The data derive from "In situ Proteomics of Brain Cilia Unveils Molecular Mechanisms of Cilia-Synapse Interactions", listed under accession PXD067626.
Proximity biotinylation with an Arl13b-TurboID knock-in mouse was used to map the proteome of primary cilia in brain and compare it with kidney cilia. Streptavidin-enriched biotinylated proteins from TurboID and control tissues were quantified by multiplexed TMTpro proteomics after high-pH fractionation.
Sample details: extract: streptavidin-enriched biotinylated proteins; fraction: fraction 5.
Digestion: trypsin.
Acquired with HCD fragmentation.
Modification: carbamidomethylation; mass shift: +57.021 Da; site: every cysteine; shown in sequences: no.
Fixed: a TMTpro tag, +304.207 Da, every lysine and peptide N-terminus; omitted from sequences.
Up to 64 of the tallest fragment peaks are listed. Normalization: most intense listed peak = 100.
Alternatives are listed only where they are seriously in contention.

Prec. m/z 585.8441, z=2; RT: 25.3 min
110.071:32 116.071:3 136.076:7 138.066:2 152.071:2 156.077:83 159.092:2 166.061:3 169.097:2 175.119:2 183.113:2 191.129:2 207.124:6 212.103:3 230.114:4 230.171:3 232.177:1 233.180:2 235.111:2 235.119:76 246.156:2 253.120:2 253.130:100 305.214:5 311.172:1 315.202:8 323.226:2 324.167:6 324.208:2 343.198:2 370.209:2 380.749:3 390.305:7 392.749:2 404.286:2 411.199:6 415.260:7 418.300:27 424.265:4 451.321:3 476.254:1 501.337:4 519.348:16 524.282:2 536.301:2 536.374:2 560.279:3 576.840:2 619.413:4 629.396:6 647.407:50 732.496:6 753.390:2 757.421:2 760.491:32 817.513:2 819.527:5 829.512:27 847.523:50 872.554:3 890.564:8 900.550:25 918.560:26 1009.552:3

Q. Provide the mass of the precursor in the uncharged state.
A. 1169.674 Da [(m/z − 1.00728) × 2].

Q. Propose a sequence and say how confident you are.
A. ITQLSAPH (99%)

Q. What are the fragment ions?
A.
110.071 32 imm H
116.071 3 ?
136.076 7 ?
138.066 2 y(1)-H2O+
152.071 2 ?
156.077 83 y(1)+
159.092 2 ?
166.061 3 ?
169.097 2 int(AP)
175.119 2 ?
183.113 2 ?
191.129 2 ?
207.124 6 ?
212.103 3 int(TQ-H2O)
230.114 4 int(TQ)
230.171 3 ?
232.177 1 ?
233.180 2 ?
235.111 2 ?
235.119 76 y(2)-H2O+
246.156 2 ?
253.120 2 ?
253.130 100 y(2)+
305.214 5 cleaved tag
311.172 1 ?
315.202 8 ?
323.226 2 ?
324.167 6 y(3)+
324.208 2 ?
343.198 2 int(TQL)
370.209 2 ?
380.749 3 ?
390.305 7 a(1)+
392.749 2 ?
404.286 2 ?
411.199 6 y(4)+
415.260 7 ?
418.300 27 b(1)+
424.265 4 ?
451.321 3 ?
476.254 1 ?
501.337 4 b(2)-H2O+
519.348 16 b(2)+
524.282 2 y(5)+
536.301 2 ?
536.374 2 ?
560.279 3 ?
576.840 2 p-H2O++
619.413 4 a(3)+
629.396 6 b(3)-H2O+
647.407 50 b(3)+
732.496 6 a(4)+
753.390 2 y(7)+
757.421 2 ?
760.491 32 b(4)+
817.513 2 ?
819.527 5 a(5)+
829.512 27 b(5)-H2O+
847.523 50 b(5)+
872.554 3 ?
890.564 8 a(6)+
900.550 25 b(6)-H2O+
918.560 26 b(6)+
1009.552 3 ?

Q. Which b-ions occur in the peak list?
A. b1, b2, b3, b4, b5 and b6.